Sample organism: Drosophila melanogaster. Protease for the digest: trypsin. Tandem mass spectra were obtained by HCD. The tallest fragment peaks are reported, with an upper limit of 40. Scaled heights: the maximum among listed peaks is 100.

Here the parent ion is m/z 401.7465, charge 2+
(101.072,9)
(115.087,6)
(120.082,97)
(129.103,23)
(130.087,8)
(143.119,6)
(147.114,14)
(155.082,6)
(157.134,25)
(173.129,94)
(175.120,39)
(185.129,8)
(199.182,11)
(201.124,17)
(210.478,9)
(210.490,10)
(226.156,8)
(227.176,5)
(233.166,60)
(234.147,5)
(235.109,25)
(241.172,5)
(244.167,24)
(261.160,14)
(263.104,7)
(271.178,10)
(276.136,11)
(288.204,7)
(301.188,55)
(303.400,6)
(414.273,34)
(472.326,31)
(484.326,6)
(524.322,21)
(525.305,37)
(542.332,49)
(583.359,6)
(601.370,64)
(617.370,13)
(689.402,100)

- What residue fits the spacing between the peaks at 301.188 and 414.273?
  The residue mass of leucine or isoleucine (L/I) is 113.084, which matches the gap of 113.085.

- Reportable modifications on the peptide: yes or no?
  No, none to report.

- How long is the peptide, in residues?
  The peptide has 7 residues.

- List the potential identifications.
  LFQIGPK, probability 99%

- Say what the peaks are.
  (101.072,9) immonium Q
(115.087,6) unassigned
(120.082,97) immonium F
(129.103,23) y1-H2O
(130.087,8) y1-NH3
(143.119,6) unassigned
(147.114,14) y1
(155.082,6) internal GP
(157.134,25) unassigned
(173.129,94) unassigned
(175.120,39) unassigned
(185.129,8) unassigned
(199.182,11) unassigned
(201.124,17) unassigned
(210.478,9) unassigned
(210.490,10) unassigned
(226.156,8) y2-H2O
(227.176,5) unassigned
(233.166,60) a2
(234.147,5) unassigned
(235.109,25) unassigned
(241.172,5) unassigned
(244.167,24) y2
(261.160,14) b2
(263.104,7) unassigned
(271.178,10) unassigned
(276.136,11) internal FQ
(288.204,7) unassigned
(301.188,55) y3
(303.400,6) unassigned
(414.273,34) y4
(472.326,31) unassigned
(484.326,6) unassigned
(524.322,21) unassigned
(525.305,37) y5-NH3
(542.332,49) y5
(583.359,6) unassigned
(601.370,64) unassigned
(617.370,13) unassigned
(689.402,100) y6

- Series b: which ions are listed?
  b2.

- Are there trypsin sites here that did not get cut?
  The peptide contains none.

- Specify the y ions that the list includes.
  y1, y2, y3, y4, y5 and y6.